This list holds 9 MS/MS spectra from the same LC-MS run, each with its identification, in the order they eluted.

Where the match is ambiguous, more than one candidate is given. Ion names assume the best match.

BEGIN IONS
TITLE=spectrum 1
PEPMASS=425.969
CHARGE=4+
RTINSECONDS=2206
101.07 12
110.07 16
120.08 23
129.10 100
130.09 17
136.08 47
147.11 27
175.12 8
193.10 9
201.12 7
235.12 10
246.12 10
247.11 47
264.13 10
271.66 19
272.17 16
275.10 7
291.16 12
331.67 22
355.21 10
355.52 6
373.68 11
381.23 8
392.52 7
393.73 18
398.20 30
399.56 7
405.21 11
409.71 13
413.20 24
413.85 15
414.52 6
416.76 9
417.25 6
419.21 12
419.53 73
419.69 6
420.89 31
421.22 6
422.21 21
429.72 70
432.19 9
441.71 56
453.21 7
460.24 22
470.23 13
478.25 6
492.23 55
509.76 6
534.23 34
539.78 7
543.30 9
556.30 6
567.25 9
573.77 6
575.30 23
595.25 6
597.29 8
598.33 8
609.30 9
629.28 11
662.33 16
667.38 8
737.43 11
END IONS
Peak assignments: {"y1 +K": 147.11, "y5": 609.30, "y6 2+ +H": 373.68, "y7 2+ +P": 422.21, "b7 2+": 429.72, "b8 2+ +P": 478.25, "y1-H2O": 129.10, "y1-NH3": 130.09, "b7-NH3 2+": 421.22, "imm. H": 110.07, "imm. Y": 136.08}
Assignment: SRTELRDPHANYNK (0.90)
Explained intensity: 28%; Cleavages seen: 4 of 13

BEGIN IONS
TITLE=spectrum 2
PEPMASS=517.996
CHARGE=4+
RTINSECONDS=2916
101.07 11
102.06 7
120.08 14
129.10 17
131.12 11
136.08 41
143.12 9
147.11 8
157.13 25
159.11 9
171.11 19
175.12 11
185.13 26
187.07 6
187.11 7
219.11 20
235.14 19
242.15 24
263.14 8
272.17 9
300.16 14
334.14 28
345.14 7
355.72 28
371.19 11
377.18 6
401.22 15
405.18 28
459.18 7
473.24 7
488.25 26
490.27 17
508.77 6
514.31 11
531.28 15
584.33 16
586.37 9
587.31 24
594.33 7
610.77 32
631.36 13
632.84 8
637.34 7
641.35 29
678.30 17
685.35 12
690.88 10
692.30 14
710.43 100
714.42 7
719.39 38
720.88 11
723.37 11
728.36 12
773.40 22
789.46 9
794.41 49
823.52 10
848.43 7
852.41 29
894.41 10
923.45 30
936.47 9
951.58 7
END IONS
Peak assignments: {"y1 +R": 175.12, "y3 +PE": 401.22, "y4 +S": 488.25, "y5 +V": 587.31, "b8": 894.41, "b12 2+": 610.77, "b13 2+ +Y": 692.30, "a2": 101.07, "imm. E": 102.06, "imm. Y": 136.08}
Assignment: GADRHEIDPDGGYVVSPER (0.90)
Explained intensity: 18%; Cleavages seen: 7 of 18
Probable co-eluting peptide: LGVNSEQIPVNKPR/3 at m/z 517.63, with b2 171.11, y2 272.17, y4 514.31, y6 710.43, b7 728.36, y7 823.52, y8 951.58

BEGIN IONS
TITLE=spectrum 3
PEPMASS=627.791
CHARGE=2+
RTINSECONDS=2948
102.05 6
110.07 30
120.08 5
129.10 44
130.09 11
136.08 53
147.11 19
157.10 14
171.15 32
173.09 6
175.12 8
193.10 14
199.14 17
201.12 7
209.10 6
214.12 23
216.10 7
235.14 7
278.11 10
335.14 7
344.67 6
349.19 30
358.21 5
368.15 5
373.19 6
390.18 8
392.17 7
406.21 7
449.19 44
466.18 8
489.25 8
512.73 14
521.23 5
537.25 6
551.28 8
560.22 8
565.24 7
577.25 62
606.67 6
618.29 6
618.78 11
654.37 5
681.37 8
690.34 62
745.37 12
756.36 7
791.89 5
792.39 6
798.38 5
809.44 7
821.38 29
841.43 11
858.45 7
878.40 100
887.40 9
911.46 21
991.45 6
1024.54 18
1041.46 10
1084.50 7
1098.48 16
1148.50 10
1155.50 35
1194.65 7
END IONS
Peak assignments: {"y1 +R": 175.12, "y3 +GC(+57.02)": 392.17, "y4 +G": 449.19, "y5 +Q": 577.25, "y6 +I": 690.34, "y7 +M": 821.38, "y8 +G": 878.40, "y9 +Y": 1041.46, "y9 2+": 521.23, "y10 +G": 1098.48, "y11 +G": 1155.50, "b2 +VG": 157.10, "b3 +G": 214.12, "b6 +YGM": 565.24, "y5-NH3": 560.22, "a2": 129.10, "a6": 537.25, "parent-H2O 2+": 618.78, "internal GGY": 278.11, "internal GGYG": 335.14, "internal MIQ": 373.19, "imm. Y": 136.08}
Assignment: VGGYGMIQGGC(+57.02)R (0.99)
Explained intensity: 57%; Cleavages seen: 10 of 11
Probable co-eluting peptide: AENERPTLIIGHTVM(+15.99)GK/3 at m/z 628.00, with y1 147.11, y7 745.37, b7 798.38, y8 858.45, b8 911.46, b9 1024.54, b11 1194.65

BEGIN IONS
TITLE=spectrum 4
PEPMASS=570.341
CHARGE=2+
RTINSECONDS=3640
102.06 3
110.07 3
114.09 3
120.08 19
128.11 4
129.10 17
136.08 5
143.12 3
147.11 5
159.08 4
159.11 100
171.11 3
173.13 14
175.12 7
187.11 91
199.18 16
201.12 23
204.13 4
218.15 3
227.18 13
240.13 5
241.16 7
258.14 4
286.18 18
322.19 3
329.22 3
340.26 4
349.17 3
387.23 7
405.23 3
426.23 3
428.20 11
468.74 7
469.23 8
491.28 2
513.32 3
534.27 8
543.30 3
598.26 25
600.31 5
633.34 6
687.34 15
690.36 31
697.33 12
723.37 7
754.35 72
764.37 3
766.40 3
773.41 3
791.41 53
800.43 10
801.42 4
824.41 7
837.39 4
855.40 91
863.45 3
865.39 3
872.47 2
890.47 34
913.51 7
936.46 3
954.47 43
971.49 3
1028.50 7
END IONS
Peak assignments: {"y1 +K": 147.11, "y2 +G": 204.13, "y6": 543.30, "y7 +G": 600.31, "y8 +S": 687.34, "y9 +I": 800.43, "y10 +I": 913.51, "b2 +IL": 227.18, "b3 +I": 340.26, "y1-H2O": 129.10, "y2-NH3": 187.11, "a2": 199.18}
Assignment: ILIISGPNAGGK (0.99)
Explained intensity: 21%; Cleavages seen: 7 of 11
Probable co-eluting peptide: SVVTGVEM(+15.99)FR/2 at m/z 570.79, with y1 175.12, b3 286.18, y2 322.19, b4 387.23, y3 469.23, y4 598.26, y5 697.33, y6 754.35, y7 855.40, y8 954.47

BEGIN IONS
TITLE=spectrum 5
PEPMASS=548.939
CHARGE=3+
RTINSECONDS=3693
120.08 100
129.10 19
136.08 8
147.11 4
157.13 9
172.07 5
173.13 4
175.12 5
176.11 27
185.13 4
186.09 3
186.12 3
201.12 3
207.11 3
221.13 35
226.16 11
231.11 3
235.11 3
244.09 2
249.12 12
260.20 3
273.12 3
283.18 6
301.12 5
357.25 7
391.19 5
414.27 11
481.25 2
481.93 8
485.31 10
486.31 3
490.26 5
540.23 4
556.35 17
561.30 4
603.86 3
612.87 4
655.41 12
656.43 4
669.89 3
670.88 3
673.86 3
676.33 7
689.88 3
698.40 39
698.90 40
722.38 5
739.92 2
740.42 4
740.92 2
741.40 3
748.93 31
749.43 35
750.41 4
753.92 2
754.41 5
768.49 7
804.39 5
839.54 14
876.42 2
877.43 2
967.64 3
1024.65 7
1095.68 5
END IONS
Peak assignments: {"y1 +R": 175.12, "y3 +TD": 391.19, "y4 +V": 490.26, "y5 +A": 561.30, "y6 +D": 676.33, "y7 +Q": 804.39, "b2 +AL": 185.13, "y2-NH3": 273.12, "a2": 157.13}
Assignment: ALPMGNGTVQDAVTDR (0.90)
Explained intensity: 7%; Cleavages seen: 7 of 15

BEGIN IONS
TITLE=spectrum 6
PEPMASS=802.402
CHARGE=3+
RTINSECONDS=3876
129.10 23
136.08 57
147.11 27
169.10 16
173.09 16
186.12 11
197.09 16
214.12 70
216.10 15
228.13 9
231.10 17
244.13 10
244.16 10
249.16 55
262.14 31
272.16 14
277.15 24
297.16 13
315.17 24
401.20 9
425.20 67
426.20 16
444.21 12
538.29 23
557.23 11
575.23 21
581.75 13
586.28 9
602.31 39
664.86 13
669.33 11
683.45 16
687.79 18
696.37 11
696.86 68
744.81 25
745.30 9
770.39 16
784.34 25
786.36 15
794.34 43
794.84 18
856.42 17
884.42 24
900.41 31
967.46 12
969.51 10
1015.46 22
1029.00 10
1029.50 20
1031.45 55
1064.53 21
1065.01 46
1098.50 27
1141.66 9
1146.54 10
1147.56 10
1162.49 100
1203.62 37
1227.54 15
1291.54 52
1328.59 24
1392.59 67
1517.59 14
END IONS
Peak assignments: {"y1 +K": 147.11, "y2 +P": 244.16, "y6": 683.45, "y20 2+": 1029.50, "y21 2+ +A": 1065.01, "y22 2+ +Y": 1146.54, "b2 +IY": 277.15, "y1-H2O": 129.10, "a2": 249.16, "imm. Y": 136.08}
Assignment: IYADANGDPAEYAASNVPLKTPK (0.90)
Explained intensity: 18%; Cleavages seen: 6 of 22
Probable co-eluting peptide: VNTEMM(+15.99)NTMIYDK/2 at m/z 803.35, with b2 214.12, y2 262.14, b3 315.17, y3 425.20, y4 538.29, y7 884.42, y8 1031.45, y9 1162.49, y10 1291.54

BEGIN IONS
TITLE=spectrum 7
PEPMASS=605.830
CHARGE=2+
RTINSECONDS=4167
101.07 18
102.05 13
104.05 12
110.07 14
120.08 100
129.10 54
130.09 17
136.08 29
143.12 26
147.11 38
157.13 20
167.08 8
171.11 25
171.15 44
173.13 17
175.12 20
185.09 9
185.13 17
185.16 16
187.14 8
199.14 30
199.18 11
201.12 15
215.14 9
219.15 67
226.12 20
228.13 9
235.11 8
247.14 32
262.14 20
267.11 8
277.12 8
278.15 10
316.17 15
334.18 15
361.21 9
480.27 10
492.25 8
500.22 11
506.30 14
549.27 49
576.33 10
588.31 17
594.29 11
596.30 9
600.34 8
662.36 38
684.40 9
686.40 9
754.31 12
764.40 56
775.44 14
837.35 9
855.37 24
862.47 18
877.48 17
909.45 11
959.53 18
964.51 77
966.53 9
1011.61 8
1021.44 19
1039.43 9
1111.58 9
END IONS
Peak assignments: {"y1 +K": 147.11, "y2 +M": 278.15, "y8": 764.40, "y9 +L": 877.48, "y10 +S": 964.51, "y11 +F": 1111.58, "b2 +VF": 247.14, "b3 +S": 334.18, "y1-H2O": 129.10, "y1-NH3": 130.09, "b3-H2O": 316.17, "a2": 219.15, "imm. M": 104.05, "imm. F": 120.08}
Assignment: VFSLTSGAAVMK (0.99)
Explained intensity: 40%; Cleavages seen: 6 of 11
Probable co-eluting peptide: VVEHEC(+57.02)TPSILGMVDK/3 at m/z 605.30, with b2 199.14, y2 262.14, y3 361.21, y4 492.25, y5 549.27, b5 594.29, y6 662.36, y7 775.44, b7 855.37, y8 862.47, y9 959.53

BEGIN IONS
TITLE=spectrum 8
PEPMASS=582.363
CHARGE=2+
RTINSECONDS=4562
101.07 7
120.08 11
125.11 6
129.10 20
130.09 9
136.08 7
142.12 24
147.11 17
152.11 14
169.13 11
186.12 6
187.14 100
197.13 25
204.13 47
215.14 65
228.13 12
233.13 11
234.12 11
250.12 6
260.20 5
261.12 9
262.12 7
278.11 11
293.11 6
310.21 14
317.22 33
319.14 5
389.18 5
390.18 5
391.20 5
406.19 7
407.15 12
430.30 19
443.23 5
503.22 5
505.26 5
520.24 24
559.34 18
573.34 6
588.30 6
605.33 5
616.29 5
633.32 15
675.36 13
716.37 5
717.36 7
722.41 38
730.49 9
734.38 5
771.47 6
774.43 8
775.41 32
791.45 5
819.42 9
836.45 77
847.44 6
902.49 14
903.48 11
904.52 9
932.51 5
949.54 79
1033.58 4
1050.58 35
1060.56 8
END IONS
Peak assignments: {"y1 +K": 147.11, "y2 +I": 260.20, "y6": 730.49, "b7": 791.45, "y1-H2O": 129.10, "y1-NH3": 130.09, "b7-NH3": 774.43, "imm. F": 120.08}
Assignment: FGTKFPLLIK (0.90)
Explained intensity: 8%; Cleavages seen: 4 of 9
Probable co-eluting peptide: LTLNYEIIGK/2 at m/z 582.34, with y2 204.13, b2 215.14, y3 317.22, y4 430.30, y5 559.34, b5 605.33, y6 722.41, y7 836.45, y8 949.54, y9 1050.58

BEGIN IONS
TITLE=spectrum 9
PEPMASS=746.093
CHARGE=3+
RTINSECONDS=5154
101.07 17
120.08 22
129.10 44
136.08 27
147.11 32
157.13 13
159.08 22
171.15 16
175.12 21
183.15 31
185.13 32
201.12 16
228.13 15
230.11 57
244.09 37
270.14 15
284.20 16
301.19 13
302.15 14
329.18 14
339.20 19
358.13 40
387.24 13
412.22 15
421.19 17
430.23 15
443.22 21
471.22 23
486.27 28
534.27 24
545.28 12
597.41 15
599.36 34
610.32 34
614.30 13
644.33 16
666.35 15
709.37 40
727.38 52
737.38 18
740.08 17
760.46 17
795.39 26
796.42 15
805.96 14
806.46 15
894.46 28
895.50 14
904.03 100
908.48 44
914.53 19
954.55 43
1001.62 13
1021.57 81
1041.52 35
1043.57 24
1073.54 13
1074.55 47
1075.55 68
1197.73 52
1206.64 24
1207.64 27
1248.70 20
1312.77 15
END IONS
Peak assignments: {"y1 +R": 175.12, "y7": 760.46, "y9 +QL": 1001.62, "y11 +PV": 1197.73, "y11 2+": 599.36, "y12 +D": 1312.77, "y15 2+ +ANL": 805.96, "y17 2+ +PV": 904.03, "y18 2+ +T": 954.55, "b2 +TG": 159.08, "b3 +A": 230.11, "b4 +V": 329.18, "b5 +T": 430.23, "y17-NH3 2+": 895.50, "b5-H2O": 412.22, "a4": 301.19, "parent-H2O 3+": 740.08, "internal GAV": 228.13, "internal PVANLD": 610.32, "imm. Q": 101.07, "y15 2+ isotope": 806.46}
Assignment: TGAVTPVANLDPVQLSGTIVKR (0.90)
Explained intensity: 33%; Cleavages seen: 10 of 21
Probable co-eluting peptide: DQNILTNTGLFQK/2 at m/z 746.39, with y1 147.11, b2 244.09, b3 358.13, b4 471.22, y8 908.48, y9 1021.57, y11 1248.70

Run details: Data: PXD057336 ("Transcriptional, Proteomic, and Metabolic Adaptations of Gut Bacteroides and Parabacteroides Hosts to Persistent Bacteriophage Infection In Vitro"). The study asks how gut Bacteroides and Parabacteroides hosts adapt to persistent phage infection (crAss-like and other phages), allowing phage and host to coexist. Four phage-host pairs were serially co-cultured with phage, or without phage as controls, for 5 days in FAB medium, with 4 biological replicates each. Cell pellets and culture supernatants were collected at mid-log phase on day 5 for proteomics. Protease used: trypsin. The instrument was Orbitrap Exploris 480, and the fragmentation method was HCD.